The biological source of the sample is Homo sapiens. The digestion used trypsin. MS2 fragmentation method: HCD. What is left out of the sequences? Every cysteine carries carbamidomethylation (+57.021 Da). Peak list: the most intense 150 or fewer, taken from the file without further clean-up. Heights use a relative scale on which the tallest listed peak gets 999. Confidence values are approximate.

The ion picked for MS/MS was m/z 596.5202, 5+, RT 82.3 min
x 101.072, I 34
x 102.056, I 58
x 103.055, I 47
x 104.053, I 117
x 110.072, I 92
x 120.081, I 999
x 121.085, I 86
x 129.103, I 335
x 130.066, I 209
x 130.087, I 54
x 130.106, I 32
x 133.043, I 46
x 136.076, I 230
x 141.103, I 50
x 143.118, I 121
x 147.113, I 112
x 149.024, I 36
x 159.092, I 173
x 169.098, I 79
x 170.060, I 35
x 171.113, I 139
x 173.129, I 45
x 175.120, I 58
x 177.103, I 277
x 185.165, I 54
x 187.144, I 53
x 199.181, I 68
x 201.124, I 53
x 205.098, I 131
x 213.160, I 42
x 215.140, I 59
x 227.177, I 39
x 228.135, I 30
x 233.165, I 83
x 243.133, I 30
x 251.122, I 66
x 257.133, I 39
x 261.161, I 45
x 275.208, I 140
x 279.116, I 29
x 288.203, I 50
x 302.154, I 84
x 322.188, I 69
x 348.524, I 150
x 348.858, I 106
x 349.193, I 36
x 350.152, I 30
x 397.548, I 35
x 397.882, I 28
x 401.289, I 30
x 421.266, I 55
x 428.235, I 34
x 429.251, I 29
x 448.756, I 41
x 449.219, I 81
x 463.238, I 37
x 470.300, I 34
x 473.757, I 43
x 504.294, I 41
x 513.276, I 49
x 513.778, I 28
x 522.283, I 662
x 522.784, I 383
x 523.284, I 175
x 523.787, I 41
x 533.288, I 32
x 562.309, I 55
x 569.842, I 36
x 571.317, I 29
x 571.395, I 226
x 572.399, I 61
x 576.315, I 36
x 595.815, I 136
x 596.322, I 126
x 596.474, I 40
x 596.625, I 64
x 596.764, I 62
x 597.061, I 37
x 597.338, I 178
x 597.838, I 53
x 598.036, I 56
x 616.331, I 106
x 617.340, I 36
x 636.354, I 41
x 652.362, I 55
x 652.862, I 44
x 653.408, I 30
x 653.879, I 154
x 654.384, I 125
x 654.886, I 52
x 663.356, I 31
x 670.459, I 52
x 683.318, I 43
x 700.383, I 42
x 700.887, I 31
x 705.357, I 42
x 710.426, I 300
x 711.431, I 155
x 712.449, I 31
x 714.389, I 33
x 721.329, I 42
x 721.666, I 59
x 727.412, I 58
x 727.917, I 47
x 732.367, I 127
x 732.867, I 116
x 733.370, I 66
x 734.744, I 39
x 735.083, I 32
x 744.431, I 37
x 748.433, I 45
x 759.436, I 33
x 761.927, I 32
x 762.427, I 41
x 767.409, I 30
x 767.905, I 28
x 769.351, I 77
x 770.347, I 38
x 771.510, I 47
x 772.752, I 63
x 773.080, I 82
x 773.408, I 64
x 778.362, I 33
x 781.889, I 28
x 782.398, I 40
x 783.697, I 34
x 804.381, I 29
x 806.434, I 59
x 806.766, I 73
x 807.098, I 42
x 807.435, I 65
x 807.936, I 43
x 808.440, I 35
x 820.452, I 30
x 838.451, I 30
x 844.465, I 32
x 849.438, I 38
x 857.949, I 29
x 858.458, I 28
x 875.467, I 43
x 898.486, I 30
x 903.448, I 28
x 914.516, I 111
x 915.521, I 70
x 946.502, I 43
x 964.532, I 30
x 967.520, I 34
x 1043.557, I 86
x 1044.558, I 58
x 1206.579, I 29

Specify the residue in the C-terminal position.
Lysine, K.

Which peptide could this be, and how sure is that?
1. VAMFLTDSNNIKEVLLFPAMKPEDKK - 99%

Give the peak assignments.
| m/z | ion |
|---|---|
| 147.113 | y1 +K |
| 275.208 | y2 +K |
| 616.331 | y5 +PED |
| 744.431 | y6 +K |
| 875.467 | y7 +M |
| 946.502 | y8 +A |
| 473.757 | y8^2 |
| 1043.557 | y9 +P |
| 522.283 | y9^2 |
| 348.524 | y9^3 |
| 397.548 | y10^3 +F |
| 652.362 | y11^2 +L |
| 772.752 | y20^3 |
| 806.434 | y21^3 +T |
| 171.113 | b2 +VA |
| 302.154 | b3 +M |
| 449.219 | b4 +F |
| 562.309 | b5 +L |
| 663.356 | b6 +T |
| 1206.579 | b11 |
| 732.367 | b13^2 +KE |
| 838.451 | b15^2 +VL |
| 129.103 | y1-H2O |
| 130.087 | y1-NH3 |
| 513.276 | y9-H2O^2 |
| 700.383 | y12-NH3^2 |
| 143.118 | a2 |
| 141.103 | internal PA-CO |
| 169.098 | internal PA |
| 185.165 | internal VL-CO |
| 187.144 | internal LT-CO |
| 199.181 | internal LL-CO |
| 213.160 | internal VL |
| 215.140 | internal LT |
| 227.177 | internal LL |
| 228.135 | internal NI |
| 233.165 | internal FL-CO |
| 251.122 | internal MF-CO |
| 261.161 | internal FL |
| 279.116 | internal MF |
| 350.152 | internal AMF |
| 428.235 | internal PAMK |
| 429.251 | internal LFPA |
| 463.238 | internal AMFL |
| 470.300 | internal IKEV |
| 102.056 | imm(E) |
| 104.053 | imm(M) |
| 120.081 | imm(F) |
| 121.085 | imm(F) M+1 |
| 130.106 | y1-H2O M+1 |
| 348.858 | y9^3 M+1 |
| 349.193 | y9^3 M+2 |
| 397.882 | y10^3 M+1 |
| 513.778 | y9-H2O^2 M+1 |
| 522.784 | y9^2 M+1 |
| 523.284 | y9^2 M+2 |
| 523.787 | y9^2 M+3 |
| 617.340 | y5 M+1 |
| 652.862 | y11^2 M+1 |
| 700.887 | y12-NH3^2 M+1 |
| 732.867 | b13^2 M+1 |
| 733.370 | b13^2 M+2 |
| 773.080 | y20^3 M+1 |
| 773.408 | y20^3 M+2 |
| 806.766 | y21^3 M+1 |
| 807.098 | y21^3 M+2 |
| 807.435 | y21^3 M+3 |
| 1044.558 | y9 M+1 |